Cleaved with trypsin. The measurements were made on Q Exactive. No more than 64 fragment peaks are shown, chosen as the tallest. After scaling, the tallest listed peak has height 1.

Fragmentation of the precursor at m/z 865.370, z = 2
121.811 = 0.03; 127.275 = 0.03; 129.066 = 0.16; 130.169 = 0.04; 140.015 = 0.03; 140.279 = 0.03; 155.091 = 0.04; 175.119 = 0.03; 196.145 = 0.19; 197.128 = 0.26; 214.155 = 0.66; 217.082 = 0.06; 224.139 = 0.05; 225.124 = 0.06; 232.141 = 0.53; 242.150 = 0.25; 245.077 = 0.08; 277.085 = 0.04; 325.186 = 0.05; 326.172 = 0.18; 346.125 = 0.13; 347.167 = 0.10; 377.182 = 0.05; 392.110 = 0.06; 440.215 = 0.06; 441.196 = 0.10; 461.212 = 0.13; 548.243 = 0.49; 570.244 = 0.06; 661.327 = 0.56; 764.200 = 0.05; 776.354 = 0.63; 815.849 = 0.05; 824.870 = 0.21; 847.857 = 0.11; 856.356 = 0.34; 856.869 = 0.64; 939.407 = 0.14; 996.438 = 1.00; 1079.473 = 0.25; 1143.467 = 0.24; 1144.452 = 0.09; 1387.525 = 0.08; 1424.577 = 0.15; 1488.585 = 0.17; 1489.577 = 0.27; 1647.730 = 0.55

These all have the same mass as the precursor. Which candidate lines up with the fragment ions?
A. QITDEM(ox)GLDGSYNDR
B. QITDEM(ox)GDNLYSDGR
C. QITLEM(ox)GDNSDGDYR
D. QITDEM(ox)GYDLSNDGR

Option D, QITDEM(ox)GYDLSNDGR.

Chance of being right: 99%
Fragment assignments: 175.119: y1+, 214.155: a2+, 217.082: internal TD, 224.139: b2-H2O+, 225.124: b2-NH3+, 232.141: y2+, 242.150: b2+, 245.077: internal DE, 277.085: internal EM(ox), 325.186: b3-H2O+, 326.172: b3-NH3+, 346.125: internal TDE, 347.167: y3+, 392.110: internal DEM(ox), 440.215: b4-H2O+, 441.196: b4-NH3+, 461.212: y4+, 548.243: y5+, 570.244: b5-NH3+, 661.327: y6+, 776.354: y7+, 939.407: y8+, 996.438: y9+, 1079.473: y10-CH4SO+, 1143.467: y10+, 1488.585: y13+, 1489.577: y13+ isotope